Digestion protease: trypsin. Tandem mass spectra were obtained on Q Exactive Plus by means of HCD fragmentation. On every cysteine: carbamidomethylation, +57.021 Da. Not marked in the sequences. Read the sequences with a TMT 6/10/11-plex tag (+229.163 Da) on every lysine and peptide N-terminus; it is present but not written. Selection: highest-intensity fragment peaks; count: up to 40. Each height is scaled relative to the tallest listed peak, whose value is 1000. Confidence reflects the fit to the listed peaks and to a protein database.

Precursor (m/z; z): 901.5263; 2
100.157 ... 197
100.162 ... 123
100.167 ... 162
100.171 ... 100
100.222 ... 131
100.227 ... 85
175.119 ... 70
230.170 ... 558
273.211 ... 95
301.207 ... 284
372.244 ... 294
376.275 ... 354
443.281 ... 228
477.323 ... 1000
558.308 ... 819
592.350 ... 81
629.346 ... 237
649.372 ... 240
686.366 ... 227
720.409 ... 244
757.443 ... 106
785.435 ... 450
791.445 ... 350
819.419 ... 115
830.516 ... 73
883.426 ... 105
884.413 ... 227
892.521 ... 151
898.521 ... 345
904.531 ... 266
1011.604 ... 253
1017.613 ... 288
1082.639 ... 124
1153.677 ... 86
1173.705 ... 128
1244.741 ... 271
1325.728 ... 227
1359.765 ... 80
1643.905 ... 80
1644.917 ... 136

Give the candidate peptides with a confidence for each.
AAADAGVIIAAGDTK, 0.99

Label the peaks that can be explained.
- 230.170: tag ion
- 273.211: a1
- 301.207: b1
- 372.244: b2
- 376.275: y1
- 443.281: b3
- 477.323: y2
- 558.308: b4
- 592.350: y3
- 629.346: b5
- 649.372: y4
- 686.366: b6
- 720.409: y5
- 757.443: a7
- 785.435: b7
- 791.445: y6
- 892.521: precursor-H2O++
- 898.521: b8
- 904.531: y7
- 1011.604: b9
- 1017.613: y8
- 1082.639: b10
- 1153.677: b11
- 1173.705: y10
- 1244.741: y11
- 1325.728: b13
- 1359.765: y12

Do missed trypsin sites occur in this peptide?
Missed cleavages: none.